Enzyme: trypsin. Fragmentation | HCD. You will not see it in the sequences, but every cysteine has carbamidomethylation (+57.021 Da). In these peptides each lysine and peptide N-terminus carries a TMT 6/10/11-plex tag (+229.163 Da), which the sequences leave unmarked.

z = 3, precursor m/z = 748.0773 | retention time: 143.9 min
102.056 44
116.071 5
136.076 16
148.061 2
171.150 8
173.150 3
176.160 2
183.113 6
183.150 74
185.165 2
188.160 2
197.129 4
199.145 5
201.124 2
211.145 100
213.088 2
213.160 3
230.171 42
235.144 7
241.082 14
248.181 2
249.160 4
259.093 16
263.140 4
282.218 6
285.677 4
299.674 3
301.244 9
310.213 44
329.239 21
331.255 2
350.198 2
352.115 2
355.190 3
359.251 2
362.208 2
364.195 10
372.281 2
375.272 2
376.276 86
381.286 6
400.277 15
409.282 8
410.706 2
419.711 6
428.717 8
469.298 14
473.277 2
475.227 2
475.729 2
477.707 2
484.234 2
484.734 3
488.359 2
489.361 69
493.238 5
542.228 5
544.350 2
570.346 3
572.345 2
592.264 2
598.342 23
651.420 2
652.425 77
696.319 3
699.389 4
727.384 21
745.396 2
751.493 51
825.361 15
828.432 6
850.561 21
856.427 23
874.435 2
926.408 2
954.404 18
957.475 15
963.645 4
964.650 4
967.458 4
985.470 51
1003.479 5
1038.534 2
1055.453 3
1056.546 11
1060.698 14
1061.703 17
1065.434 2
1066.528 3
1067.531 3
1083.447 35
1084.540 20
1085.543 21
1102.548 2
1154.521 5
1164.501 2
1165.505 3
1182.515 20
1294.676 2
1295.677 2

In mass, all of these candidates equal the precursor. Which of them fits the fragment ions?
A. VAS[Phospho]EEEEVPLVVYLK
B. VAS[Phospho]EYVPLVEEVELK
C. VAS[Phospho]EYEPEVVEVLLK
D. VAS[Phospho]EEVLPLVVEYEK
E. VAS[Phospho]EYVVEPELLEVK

VAS[Phospho]EEEEVPLVVYLK, choice A.

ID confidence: confident, 99%
Explained peaks: immonium E = 102.056, immonium Y = 136.076, int. VV-28 = 171.150, int. PL-28 = 183.150, int. LV-28 = 185.165, int. VP = 197.129, int. VV = 199.145, int. PL = 211.145, int. LV = 213.160, whole tag = 230.171, int. VY-28 = 235.144, int. EE-18 = 241.082, int. EE = 259.093, int. VY = 263.140, a1 = 301.244, int. VPL = 310.213, b1 = 329.239, y1-17 = 359.251, int. VVY = 362.208, a2 = 372.281, y1 = 376.276, b2 = 400.277, int. VPLV = 409.282, b3-98 = 469.298, y2 = 489.361, int. PLVVY = 572.345, b4-98 = 598.342, y3 = 652.425, b4 = 696.319, b5-98 = 727.384, y4 = 751.493, b5 = 825.361, y5 = 850.561, b6-98 = 856.427, a6 = 926.408, b6 = 954.404, y6 = 963.645, y6 isotope = 964.650, b7-98 = 985.470, a7 = 1055.453, y7 = 1060.698, y7 isotope = 1061.703, b7-18 = 1065.434, b7 = 1083.447, b8-98 = 1084.540, b8-98 isotope = 1085.543, a8 = 1154.521, b8-18 = 1164.501, b8-18 isotope = 1165.505, b8 = 1182.515, b10-98 = 1294.676, b10-98 isotope = 1295.677